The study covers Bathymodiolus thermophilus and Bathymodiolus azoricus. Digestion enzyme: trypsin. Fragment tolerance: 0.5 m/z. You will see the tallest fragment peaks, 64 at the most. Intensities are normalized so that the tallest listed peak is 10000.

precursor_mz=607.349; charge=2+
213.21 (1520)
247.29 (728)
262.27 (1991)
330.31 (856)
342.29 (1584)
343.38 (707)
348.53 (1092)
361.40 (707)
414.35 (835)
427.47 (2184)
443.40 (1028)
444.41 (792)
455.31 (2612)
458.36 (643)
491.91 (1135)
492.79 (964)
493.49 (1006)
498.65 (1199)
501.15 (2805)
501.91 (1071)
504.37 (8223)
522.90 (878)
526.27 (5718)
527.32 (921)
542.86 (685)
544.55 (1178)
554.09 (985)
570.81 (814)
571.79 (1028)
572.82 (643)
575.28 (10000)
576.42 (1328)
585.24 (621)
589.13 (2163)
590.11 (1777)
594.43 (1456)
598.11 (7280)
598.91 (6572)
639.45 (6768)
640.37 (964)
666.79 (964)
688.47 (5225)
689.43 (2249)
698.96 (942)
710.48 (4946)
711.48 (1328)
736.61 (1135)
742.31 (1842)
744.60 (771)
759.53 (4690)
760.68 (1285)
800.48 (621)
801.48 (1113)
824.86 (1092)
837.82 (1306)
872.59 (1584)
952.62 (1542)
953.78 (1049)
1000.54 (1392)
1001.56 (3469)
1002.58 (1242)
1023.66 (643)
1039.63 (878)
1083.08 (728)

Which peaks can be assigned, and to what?
y2 +SR at 262.27, y4 +NQ at 504.37, y5 +A at 575.28, y6 +I at 688.47, y7 +A at 759.53, y8 +I at 872.59, y9 +E at 1001.56, b2 +IV at 213.21, b3 +E at 342.29, b4 +I at 455.31, b5 +A at 526.27, b6 +I at 639.45, b7 +A at 710.48, b9 +NQ at 952.62, b10 +S at 1039.63, precursor-H2O^2+ at 598.11, b5 isotope at 527.32, y5 isotope at 576.42, b6 isotope at 640.37, y6 isotope at 689.43, b7 isotope at 711.48, y7 isotope at 760.68, b9 isotope at 953.78, y9 isotope at 1002.58

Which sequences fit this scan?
{"IVEIAIANQSR": "firm"}

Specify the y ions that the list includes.
y2, y4, y5, y6, y7, y8 and y9.